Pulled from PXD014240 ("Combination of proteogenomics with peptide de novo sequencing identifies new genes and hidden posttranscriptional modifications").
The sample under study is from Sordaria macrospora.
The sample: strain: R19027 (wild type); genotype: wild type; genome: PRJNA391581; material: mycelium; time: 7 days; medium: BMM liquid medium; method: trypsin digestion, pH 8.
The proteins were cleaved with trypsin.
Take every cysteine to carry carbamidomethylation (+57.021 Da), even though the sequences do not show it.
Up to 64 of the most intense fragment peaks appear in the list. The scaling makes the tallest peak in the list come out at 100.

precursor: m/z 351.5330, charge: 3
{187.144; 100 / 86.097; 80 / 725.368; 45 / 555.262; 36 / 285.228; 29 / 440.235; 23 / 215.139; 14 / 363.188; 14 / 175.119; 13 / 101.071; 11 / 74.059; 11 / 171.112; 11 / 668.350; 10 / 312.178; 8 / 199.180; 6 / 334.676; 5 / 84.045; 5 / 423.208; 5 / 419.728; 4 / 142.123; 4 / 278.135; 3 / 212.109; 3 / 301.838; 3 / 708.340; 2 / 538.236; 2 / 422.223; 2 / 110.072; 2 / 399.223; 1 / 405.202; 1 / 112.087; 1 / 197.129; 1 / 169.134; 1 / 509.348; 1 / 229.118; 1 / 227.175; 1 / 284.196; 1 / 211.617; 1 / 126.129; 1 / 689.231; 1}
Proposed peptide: TLLGLDQHR
Confidence in the match: 99%
Mods: none
Theoretical neutral mass: 1051.5774 Da
Precursor mass error: -0.3 ppm
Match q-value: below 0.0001
From protein: MFS transporter (SMACR_05295, A0A8S8ZI78)
Protein positions: 291-299
Organism: Sordaria macrospora
Order taken from the database: T1-L2
Identified fragments:
{187.144; 100 "a2" / 86.097; 80 "imm. L/I" / 725.368; 45 "y6" / 555.262; 36 "y4" / 285.228; 29 "n/a" / 440.235; 23 "y3" / 215.139; 14 "b2" / 363.188; 14 "y6^2+" / 175.119; 13 "y1" / 101.071; 11 "imm. Q" / 74.059; 11 "a1" / 171.112; 11 "LG internal" / 668.350; 10 "y5" / 312.178; 8 "y2" / 199.180; 6 "LL-CO internal" / 334.676; 5 "y5^2+" / 84.045; 5 "imm. Q-NH3" / 423.208; 5 "y3-NH3" / 419.728; 4 "y7^2+" / 142.123; 4 "n/a" / 278.135; 3 "y4^2+" / 212.109; 3 "y3-NH3^2+" / 301.838; 3 "n/a" / 708.340; 2 "y6-NH3" / 538.236; 2 "y4-NH3" / 422.223; 2 "y3-H2O" / 110.072; 2 "imm. H" / 399.223; 1 "LGLD internal" / 405.202; 1 "n/a" / 112.087; 1 "imm. R-NH3" / 197.129; 1 "b2-H2O" / 169.134; 1 "n/a" / 509.348; 1 "n/a" / 229.118; 1 "LD internal" / 227.175; 1 "LL internal" / 284.196; 1 "LLG internal" / 211.617; 1 "n/a" / 126.129; 1 "n/a" / 689.231; 1 "n/a"}